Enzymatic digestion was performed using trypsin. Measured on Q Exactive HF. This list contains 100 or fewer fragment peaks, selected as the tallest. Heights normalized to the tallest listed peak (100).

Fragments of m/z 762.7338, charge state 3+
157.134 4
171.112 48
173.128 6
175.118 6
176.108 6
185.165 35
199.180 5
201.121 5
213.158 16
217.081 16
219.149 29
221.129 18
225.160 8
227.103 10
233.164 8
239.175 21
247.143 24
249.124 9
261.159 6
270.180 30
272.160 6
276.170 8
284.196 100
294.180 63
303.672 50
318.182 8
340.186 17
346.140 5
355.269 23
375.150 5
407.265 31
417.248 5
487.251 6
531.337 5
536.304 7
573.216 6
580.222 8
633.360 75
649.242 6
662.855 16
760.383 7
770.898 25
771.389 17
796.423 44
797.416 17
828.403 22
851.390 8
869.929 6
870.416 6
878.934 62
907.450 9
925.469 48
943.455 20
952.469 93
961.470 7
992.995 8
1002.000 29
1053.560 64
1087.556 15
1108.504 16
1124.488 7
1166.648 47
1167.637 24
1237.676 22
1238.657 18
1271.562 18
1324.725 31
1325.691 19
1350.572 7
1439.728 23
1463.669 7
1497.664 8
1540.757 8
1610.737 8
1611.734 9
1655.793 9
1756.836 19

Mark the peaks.
y2 at 294.18, y3 at 407.27, y4 at 536.30, y5 at 633.36, y6 at 796.42, y7 at 925.47, y8 at 1053.56, y9 at 1166.65, y10 at 1237.68, y11 at 1324.73, y11^2 at 662.86, y12 at 1439.73, y13^2 at 770.90, y14 at 1655.79, y14^2 at 828.40, y15 at 1756.84, y15^2 at 878.93, y16^2 at 952.47, y17^2 at 1002.00, b2 at 171.11, b3 at 284.20, y2-18 at 276.17, y7-18 at 907.45, y15-18^2 at 869.93, y15-17^2 at 870.42, y16-18^2 at 943.46, y17-18^2 at 993.00, int. IV-28 at 185.17, int. IV at 213.16, int. TD at 217.08, int. VF-28 at 219.15, int. FT-28 at 221.13, int. PE at 227.10, int. LF-28 at 233.16, int. VF at 247.14, int. FT at 249.12, int. LF at 261.16, int. GIV at 270.18, int. SAL at 272.16, int. PEL at 340.19, int. TDSA at 375.15, int. GIVF at 417.25, int. PELF at 487.25

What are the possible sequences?
LGIVFTDTDSALKEYPELFK
Match probability: 99%

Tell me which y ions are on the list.
y2, y3, y4, y5, y6, y7, y8, y9, y10, y11, y12, y13, y14, y15, y16 and y17.

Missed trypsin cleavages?
The chain stayed uncut after K13, which makes 1.

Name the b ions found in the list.
b2 and b3.